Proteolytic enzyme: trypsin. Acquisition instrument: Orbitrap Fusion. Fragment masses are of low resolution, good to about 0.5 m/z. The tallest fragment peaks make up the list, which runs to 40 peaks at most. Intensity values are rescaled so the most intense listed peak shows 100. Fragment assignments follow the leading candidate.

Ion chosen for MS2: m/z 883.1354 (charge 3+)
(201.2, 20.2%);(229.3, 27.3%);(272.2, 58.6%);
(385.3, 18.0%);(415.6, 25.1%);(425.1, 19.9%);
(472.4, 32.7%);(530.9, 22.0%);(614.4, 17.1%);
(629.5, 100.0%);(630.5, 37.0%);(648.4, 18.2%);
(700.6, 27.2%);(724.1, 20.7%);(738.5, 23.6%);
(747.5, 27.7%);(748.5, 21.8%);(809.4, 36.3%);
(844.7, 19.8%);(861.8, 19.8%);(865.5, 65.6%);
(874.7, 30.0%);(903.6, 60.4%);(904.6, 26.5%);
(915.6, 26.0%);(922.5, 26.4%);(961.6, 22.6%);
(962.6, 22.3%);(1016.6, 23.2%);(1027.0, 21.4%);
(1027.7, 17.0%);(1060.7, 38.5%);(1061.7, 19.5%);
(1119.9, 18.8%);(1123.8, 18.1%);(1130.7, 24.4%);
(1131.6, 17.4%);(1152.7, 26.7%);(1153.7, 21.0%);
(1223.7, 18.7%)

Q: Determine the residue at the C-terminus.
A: R (arginine).

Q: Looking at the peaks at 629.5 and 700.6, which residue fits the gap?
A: Between the peaks lies a gap of 71.1, matching alanine (A), for which the residue mass is 71.0.

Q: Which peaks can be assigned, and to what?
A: 272.2 [y2+ +PR] | 385.3 [y3+ +L] | 629.5 [y5+ +PF] | 700.6 [y6+ +A] | 915.6 [y8+ +NT] | 1016.6 [y9+ +T] | 1130.7 [y10+ +N] | 648.4 [b6+] | 747.5 [b7+ +V] | 425.1 [b8++ +T] | 961.6 [b9+ +L] | 1060.7 [b10+ +V] | 530.9 [b10++] | 724.1 [b13++ +EQE] | 630.5 [y5+ 13C] | 1061.7 [b10+ 13C] | 1131.6 [y10+ 13C]

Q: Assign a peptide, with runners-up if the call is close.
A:
#1 HLSPNVVTLVEQEANTNTAPFLPR (very strong)